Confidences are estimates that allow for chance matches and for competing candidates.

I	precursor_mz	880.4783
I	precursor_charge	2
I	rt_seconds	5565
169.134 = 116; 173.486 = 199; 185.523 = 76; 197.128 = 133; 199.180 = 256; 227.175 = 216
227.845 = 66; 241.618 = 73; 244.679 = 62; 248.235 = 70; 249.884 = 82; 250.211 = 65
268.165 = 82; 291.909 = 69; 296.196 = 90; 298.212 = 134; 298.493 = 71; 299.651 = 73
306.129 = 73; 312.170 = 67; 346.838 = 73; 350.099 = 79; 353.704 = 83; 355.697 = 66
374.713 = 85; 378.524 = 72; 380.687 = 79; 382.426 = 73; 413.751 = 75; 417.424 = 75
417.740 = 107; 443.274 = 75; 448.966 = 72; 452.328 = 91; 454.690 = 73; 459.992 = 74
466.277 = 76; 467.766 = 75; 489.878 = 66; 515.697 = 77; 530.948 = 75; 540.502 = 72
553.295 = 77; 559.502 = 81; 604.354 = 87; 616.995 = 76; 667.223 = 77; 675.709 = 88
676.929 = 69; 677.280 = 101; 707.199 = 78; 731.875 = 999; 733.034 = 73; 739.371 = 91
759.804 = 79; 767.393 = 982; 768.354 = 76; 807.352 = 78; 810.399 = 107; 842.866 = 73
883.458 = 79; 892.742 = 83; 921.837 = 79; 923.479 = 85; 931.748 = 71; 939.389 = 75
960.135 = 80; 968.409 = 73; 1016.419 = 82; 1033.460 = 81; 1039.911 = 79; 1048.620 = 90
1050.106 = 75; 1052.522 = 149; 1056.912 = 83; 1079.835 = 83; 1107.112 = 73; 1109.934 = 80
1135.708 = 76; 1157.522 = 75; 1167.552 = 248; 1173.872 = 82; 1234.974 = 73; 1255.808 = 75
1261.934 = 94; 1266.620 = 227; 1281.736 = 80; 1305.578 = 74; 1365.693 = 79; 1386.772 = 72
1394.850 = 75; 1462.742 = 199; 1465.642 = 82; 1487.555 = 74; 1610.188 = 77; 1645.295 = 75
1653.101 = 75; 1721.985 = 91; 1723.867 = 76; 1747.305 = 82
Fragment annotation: y4 553.30 | y7 810.40 | y8 923.48 | y9 1052.52 | y10 1167.55 | y11 1266.62 | y12 1365.69 | y13 1462.74 | y13 2+ 731.88 | y14 2+ 767.39 | b2 227.18 | b3 298.21 | a2 199.18 | internal APV 268.17 | internal PVV 296.20
Candidates, best first:
#1 IIAPVVDEIAGEYKDK - secure
Modifications: none
Monoisotopic mass: 1758.9404 Da
Intensity explained: 37%
Bond coverage: 9 of 15
Measured neutral mass: 1758.942 Da
Residues whose order the peaks leave open: A10-E12, Y13-K16

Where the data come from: This one is from Chlamydomonas reinhardtii. Sample conditions: material: soluble secretome of mating gametes; extract: SDS-PAGE gel slice, tryptic digest. Proteins were cut into peptides with trypsin. Instrument | Orbitrap Fusion.